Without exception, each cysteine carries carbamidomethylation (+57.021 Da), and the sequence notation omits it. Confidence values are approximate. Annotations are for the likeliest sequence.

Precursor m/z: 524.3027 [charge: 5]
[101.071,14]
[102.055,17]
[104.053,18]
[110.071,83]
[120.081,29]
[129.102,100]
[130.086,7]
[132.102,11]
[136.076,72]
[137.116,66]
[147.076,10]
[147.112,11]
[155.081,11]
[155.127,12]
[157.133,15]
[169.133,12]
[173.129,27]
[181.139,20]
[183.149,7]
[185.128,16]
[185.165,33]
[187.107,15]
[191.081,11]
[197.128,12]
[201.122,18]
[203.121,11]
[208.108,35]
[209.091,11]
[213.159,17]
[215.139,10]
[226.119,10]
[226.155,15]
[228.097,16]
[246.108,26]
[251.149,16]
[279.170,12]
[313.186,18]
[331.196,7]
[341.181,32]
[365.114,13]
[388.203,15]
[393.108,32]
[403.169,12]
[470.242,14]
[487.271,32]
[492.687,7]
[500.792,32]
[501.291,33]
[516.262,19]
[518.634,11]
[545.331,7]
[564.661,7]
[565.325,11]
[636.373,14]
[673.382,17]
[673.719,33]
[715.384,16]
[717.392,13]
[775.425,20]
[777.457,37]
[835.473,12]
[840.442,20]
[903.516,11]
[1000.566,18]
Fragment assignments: 147.11 y1 +K, 545.33 y4 +IRE, 775.43 y6 +TE, 903.52 y7 +K, 1000.57 y8 +P, 500.79 y8²⁺, 636.37 y11²⁺ +ATV, 777.46 y14²⁺ +PGK, 518.63 y14³⁺, 673.38 y18³⁺, 388.20 b3 +KQM, 487.27 b4 +V, 715.38 b6 +ID, 129.10 y1-H2O, 130.09 y1-NH3, 120.08 b2-H2O²⁺, 470.24 b4-NH3, 101.07 imm. Q, 102.06 imm. E, 104.05 imm. M, 110.07 imm. H, 501.29 y8²⁺+i, 673.72 y18³⁺+i
Candidate: KQMVIDVLHPGKATVPKTEIREK
How sure: confident
Mods: none | Monoisotopic mass: 2616.4785 Da | Cleavages seen: 11 of 22 | Protein: Small ribosomal subunit protein eS24 (RPS24, P62847) | Protein's organism: Homo sapiens | Measured neutral mass: 2616.477 Da

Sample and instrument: Species: Homo sapiens. Proteins were digested with trypsin. Fragmented by HCD.